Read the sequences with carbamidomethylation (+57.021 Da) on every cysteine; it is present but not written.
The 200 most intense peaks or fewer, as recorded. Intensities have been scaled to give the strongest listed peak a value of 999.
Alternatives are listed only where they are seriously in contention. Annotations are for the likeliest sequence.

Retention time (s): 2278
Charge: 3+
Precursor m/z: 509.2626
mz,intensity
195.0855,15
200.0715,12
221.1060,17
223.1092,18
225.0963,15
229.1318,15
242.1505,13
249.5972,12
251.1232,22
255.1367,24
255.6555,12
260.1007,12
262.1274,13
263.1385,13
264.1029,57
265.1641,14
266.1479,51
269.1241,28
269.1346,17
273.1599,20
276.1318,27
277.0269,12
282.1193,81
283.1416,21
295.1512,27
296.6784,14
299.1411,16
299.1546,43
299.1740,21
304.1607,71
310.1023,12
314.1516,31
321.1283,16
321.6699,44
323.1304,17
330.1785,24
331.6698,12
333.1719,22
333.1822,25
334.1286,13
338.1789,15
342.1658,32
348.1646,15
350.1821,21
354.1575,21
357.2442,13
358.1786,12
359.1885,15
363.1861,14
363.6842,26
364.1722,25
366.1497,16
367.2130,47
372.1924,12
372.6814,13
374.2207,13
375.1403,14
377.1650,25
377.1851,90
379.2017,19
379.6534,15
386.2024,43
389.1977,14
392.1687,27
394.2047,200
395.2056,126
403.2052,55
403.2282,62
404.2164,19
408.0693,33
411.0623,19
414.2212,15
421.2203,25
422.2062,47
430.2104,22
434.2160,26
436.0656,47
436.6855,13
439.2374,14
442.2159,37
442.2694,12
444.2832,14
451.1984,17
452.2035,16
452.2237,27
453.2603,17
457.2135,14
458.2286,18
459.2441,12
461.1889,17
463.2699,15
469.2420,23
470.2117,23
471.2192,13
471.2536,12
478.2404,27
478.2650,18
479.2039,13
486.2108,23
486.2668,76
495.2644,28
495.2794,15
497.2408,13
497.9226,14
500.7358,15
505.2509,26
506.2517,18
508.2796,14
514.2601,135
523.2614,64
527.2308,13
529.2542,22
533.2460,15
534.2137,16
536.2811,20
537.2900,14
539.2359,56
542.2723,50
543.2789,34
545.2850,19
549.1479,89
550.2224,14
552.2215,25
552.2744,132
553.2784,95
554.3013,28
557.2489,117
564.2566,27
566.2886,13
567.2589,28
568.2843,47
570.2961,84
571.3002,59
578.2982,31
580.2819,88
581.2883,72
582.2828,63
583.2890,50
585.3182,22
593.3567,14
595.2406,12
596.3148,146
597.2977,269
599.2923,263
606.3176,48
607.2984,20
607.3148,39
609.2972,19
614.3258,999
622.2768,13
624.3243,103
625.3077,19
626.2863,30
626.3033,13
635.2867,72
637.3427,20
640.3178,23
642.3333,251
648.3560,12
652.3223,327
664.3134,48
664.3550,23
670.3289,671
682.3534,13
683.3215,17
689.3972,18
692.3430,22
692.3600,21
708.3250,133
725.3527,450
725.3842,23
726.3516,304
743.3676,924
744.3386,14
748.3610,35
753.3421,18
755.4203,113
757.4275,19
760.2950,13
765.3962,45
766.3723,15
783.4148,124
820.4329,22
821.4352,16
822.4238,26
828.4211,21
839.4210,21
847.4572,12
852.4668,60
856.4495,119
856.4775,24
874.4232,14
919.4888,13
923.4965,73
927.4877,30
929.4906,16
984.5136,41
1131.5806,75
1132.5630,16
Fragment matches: 195.0855 = b2, 225.0963 = internal HS, 242.1505 = internal GAI, 276.1318 = internal FGA, 282.1193 = b3, 299.1546 = y5-NH3(2+), 304.1607 = y2, 338.1789 = internal HSI, 363.1861 = y6-H2O(2+), 386.2024 = y3-NH3, 403.2282 = y3, 469.2420 = y4-NH3, 486.2668 = y4, 542.2723 = b5, 543.2789 = b5 M+1, 566.2886 = y10(2+), 571.3002 = a6, 596.3148 = y5-H2O, 597.2977 = y5-NH3, 599.2923 = b6, 614.3258 = y5, 642.3333 = a7, 652.3223 = b7-H2O, 670.3289 = b7, 725.3527 = y6-H2O, 726.3516 = y6-H2O M+1, 743.3676 = y6, 755.4203 = a8, 765.3962 = b8-H2O, 783.4148 = b8, 839.4210 = y7-NH3, 856.4495 = y7, 927.4877 = y8, 984.5136 = y9, 1131.5806 = y10
Top hit: GHSIFGAIEQT[Dehydrated]VER (prob. 90%)
Calculated mass: 1524.7685 Da
Precursor mass error: -1.6 ppm
Bond coverage: 11 of 13
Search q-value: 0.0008
Taxon: Caulobacter vibrioides
Observed mass: 1524.766 Da

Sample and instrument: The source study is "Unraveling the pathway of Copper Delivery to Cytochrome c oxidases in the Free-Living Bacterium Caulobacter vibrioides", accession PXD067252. Organism: Caulobacter vibrioides NA1000. Enzyme used for proteolysis: trypsin. Spectrometer: timsTOF Pro.